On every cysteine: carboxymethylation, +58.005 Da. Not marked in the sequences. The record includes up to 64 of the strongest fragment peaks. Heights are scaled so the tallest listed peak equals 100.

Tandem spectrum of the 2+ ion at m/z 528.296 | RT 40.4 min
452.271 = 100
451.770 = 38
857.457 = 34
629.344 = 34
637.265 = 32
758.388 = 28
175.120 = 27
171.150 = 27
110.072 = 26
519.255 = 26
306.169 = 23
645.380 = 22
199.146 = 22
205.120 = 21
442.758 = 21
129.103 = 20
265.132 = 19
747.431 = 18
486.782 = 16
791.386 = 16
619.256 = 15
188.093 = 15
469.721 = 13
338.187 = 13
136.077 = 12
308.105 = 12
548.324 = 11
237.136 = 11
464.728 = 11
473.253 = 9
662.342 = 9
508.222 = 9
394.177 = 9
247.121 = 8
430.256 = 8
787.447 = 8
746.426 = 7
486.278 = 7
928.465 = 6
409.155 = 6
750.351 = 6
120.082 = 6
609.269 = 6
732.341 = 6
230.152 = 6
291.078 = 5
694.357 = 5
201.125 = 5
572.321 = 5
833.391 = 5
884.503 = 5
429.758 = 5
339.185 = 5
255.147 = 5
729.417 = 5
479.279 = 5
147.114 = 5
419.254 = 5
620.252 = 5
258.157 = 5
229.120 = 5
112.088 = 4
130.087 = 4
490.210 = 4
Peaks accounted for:
| m/z | ion |
|---|---|
| 175.120 | y1+ |
| 473.253 | y4+ |
| 572.321 | y5+ |
| 629.344 | y6+ |
| 758.388 | y7+ |
| 857.457 | y8+ |
| 199.146 | b2+ |
| 255.147 | y2-NH3+ |
| 306.169 | y6-H2O++ |
| 171.150 | a2+ |
| 112.088 | R-NH3 immonium |
Leading candidate: VVVEGVSNPR
Conf.: firm
Close rivals: none close
Modified residues: none; Share of listed intensity explained: 25%; Observed mass: 1054.577 Da

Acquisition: The sample under study is from Sus scrofa. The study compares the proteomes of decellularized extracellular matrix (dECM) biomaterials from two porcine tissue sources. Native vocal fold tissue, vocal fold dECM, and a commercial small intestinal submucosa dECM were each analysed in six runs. Sample details: material: small intestinal submucosa; treatment: decellularized (commercial). Digestion protease: trypsin. Source instrument: Orbitrap Fusion.